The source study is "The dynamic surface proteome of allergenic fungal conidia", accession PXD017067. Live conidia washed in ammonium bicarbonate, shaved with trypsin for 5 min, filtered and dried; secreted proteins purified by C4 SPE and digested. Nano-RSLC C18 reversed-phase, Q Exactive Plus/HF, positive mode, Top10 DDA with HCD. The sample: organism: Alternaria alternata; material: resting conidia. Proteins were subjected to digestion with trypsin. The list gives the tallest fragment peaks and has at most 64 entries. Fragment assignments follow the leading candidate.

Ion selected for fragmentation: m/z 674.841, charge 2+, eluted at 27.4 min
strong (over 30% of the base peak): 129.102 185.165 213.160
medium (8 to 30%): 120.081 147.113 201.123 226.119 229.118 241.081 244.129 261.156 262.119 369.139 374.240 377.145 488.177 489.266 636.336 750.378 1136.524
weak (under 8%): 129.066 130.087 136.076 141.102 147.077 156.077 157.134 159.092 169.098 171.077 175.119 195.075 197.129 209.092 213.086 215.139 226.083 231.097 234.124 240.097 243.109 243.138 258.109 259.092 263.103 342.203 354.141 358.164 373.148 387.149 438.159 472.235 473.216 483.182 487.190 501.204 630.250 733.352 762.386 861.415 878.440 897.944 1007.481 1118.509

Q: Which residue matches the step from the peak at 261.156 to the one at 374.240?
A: A gap of 113.084 fits leucine or isoleucine (L/I), residue mass 113.084.

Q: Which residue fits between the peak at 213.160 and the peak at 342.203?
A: gap=129.043; residue=glutamate (E); residue mass=129.043

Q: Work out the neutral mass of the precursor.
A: 1347.667 Da; that is (m/z − 1.00728) times 2.

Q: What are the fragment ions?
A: 147.11 y1 +K; 261.16 y2 +N; 374.24 y3 +L; 489.27 y4 +D; 636.34 y5 +F; 750.38 y6 +N; 878.44 y7 +Q; 1007.48 y8 +E; 1136.52 y9 +E; 213.16 b2 +LV; 342.20 b3 +E; 129.10 y1-H2O; 130.09 y1-NH3; 244.13 y2-NH3; 472.24 y4-NH3; 733.35 y6-NH3; 861.42 y7-NH3; 1118.51 y9-H2O; 185.17 a2; 201.12 internal VE-CO; 229.12 internal VE; 231.10 internal EE-CO; 234.12 internal NF-CO; 240.10 internal EQ-H2O; 241.08 internal EE-H2O; 243.11 internal QN; 258.11 internal EQ; 259.09 internal EE; 262.12 internal NF; 263.10 internal FD; 358.16 internal VEE; 369.14 internal EEQ-H2O; 377.15 internal NFD; 387.15 internal EEQ; 120.08 immonium F

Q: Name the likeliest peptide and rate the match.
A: LVEEQNFDLNK [99%]

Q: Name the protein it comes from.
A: glutamine--fructose-6-phosphate transaminase (isomerizing) (CC77DRAFT_934046, A0A177DPG1, Alternaria alternata), residues 169 to 179; the same sequence is also encoded elsewhere (other genes: 1).